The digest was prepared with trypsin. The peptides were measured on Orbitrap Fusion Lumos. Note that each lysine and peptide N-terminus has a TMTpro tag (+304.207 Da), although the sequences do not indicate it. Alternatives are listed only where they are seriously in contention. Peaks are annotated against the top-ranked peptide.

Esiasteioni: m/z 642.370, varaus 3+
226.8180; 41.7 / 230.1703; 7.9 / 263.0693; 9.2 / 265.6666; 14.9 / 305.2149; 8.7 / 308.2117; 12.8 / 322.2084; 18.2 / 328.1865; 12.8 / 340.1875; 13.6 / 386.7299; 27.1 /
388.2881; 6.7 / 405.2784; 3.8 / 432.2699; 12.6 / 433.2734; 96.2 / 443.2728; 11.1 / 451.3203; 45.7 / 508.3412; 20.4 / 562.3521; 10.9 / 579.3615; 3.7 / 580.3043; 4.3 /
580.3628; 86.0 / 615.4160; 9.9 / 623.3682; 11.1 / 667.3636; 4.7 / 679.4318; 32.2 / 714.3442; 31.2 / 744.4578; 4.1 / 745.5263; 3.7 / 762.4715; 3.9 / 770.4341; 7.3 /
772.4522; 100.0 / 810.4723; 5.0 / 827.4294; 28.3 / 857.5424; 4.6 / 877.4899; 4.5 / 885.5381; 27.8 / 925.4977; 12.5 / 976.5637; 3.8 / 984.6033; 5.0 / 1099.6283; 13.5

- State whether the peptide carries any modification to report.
  Yes, report oxidation on M8.

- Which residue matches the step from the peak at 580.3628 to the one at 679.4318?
  Gap: 99.0690 | Match: valine (V) | Residue mass: 99.0684

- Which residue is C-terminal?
  The residue is lysine (K).

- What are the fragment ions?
  451.3203 (y1), 580.3628 (y2), 679.4318 (y3), 433.2734 (b1), 772.4522 (b4), 885.5381 (b5), 984.6033 (b6), 1099.6283 (b7), 562.3521 (y2-H2O), 762.4715 (y4-CH4SO), 877.4899 (y5-CH4SO), 976.5637 (y6-CH4SO), 405.2784 (a1), 615.4160 (a3), 744.4578 (a4), 857.5424 (a5), 263.0693 (int. DM(ox)), 328.1865 (int. LVD), 340.1875 (int. PLE), 667.3636 (int. PLELVD), 305.2149 (cleaved tag)

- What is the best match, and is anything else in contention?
  QPLELVDM(ox)VEK - confident, 99%